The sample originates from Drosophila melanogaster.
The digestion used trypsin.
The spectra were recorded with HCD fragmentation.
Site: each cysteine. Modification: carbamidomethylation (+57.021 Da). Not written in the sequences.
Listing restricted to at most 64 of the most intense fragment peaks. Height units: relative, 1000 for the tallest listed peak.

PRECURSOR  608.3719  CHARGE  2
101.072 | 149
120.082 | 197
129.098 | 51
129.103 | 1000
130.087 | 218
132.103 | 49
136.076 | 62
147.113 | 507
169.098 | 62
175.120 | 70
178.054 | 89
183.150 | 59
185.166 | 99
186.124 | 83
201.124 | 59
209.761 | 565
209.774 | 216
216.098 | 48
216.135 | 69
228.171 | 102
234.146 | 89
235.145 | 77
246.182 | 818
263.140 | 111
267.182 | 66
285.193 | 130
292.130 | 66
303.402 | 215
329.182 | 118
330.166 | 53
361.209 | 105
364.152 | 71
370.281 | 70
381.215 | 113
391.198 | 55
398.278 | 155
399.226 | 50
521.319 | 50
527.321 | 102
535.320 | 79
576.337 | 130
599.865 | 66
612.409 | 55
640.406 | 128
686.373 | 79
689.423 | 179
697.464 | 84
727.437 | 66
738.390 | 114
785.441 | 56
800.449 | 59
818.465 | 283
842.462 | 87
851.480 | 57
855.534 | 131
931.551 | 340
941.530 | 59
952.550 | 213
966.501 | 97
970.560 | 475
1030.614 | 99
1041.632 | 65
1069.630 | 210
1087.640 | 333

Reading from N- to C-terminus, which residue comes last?
That is lysine (K).

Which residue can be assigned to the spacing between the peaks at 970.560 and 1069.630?
The gap amounts to 99.070; the matching residue is valine (V) at residue mass 99.068.

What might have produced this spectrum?
#1 KGVLEISKDVK, confident

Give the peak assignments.
129.103	y1-H2O
130.087	y1-NH3
147.113	y1
169.098	b2-NH3
186.124	b2
201.124	internal-IS
216.135	internal-SK
228.171	y2-H2O
246.182	y2
267.182	b3-H2O
285.193	b3
330.166	internal-EIS
361.209	y3
370.281	a4
398.278	b4
399.226	internal-GVLE
527.321	b5
535.320	b10 2+
576.337	y5
612.409	a6
640.406	b6
689.423	y6
727.437	b7
800.449	y7-H2O
818.465	y7
855.534	b8
931.551	y8
952.550	b9-H2O
970.560	b9
1030.614	y9
1041.632	a10
1069.630	b10
1087.640	y10
Probably co-isolated: FTDINYTGKR, 2+, precursor 607.81. Ions: y1 175.120, b3 364.152, y6 738.390, y7 851.480, y8 966.501